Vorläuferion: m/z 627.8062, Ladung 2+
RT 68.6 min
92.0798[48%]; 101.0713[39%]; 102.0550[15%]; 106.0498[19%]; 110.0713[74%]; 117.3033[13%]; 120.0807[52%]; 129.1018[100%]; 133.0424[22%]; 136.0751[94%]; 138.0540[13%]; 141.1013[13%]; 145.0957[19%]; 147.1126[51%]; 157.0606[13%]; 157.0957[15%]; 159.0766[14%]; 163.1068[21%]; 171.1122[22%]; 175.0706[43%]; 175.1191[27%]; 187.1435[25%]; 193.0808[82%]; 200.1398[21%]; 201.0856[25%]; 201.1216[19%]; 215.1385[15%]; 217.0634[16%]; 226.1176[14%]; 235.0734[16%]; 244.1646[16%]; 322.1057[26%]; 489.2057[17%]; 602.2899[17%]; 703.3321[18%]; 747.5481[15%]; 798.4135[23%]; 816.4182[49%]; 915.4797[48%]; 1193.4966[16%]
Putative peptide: YTSHITIVM(+15.99)SS
Conf.: very strong, 99%
Modifications: oxidation on M9
Monoisotopic mass: 1253.5962 Da
Matched intensity: 48%
Bonds covered: 7 of 10
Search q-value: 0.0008
Precursor neutral mass: 1253.598 Da
Fragment assignments: y1 at 106.0498, H immonium at 110.0713, Y immonium at 136.0751, y2-H2O at 175.0706, internal-IT-CO at 187.1435, y2 at 193.0808, internal-IT at 215.1385, internal-M(+15.99)S-H2O at 217.0634, internal-M(+15.99)S at 235.0734, y3-H2O at 322.1057, b4 at 489.2057, b5 at 602.2899, b6 at 703.3321, b7-H2O at 798.4135, b7 at 816.4182, b8 at 915.4797

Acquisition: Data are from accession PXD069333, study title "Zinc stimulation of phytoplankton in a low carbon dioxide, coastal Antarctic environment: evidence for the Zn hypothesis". Sample details: organism: marine phytoplankton community (marine metagenome); material: seawater particulate biomass on GFF filter; setting: coastal Antarctic surface ocean, shipboard incubation; treatment: zinc. Protein cleavage by trypsin. For these measurements the instrument was Orbitrap Fusion.